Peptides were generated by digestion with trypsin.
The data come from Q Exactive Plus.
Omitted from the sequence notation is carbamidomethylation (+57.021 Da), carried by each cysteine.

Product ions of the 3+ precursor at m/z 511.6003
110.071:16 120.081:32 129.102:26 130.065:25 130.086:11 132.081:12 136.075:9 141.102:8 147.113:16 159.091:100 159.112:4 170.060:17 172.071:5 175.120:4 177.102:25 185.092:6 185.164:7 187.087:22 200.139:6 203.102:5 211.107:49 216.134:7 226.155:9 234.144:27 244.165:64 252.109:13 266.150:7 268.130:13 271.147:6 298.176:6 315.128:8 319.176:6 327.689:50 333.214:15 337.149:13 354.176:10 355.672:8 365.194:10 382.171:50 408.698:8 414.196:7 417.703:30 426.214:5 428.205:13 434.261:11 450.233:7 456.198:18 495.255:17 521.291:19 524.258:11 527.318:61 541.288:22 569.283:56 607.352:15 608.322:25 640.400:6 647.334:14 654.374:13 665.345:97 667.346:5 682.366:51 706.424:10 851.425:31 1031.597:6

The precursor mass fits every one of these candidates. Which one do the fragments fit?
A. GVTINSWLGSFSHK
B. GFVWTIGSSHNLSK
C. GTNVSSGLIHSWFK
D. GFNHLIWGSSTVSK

Candidate D, GFNHLIWGSSTVSK. b and y ions with a match: 1 for A, 2 for B, 1 for C and 12 for D.

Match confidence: 99%
Labelled peaks: 147.113 is y1 | 234.144 is y2 | 333.214 is y3 | 434.261 is y4 | 521.291 is y5 | 608.322 is y6 | 665.345 is y7 | 851.425 is y8 | 426.214 is y8++ | 456.198 is b4 | 569.283 is b5 | 682.366 is b6 | 129.102 is y1-H2O | 130.086 is y1-NH3 | 216.134 is y2-H2O | 647.334 is y7-H2O | 417.703 is y8-NH3++ | 187.087 is b2-H2O | 177.102 is a2 | 428.205 is a4 | 541.288 is a5 | 654.374 is a6 | 252.109 is NH internal | 365.194 is NHL internal | 110.071 is immonium H | 120.081 is immonium F | 159.091 is immonium W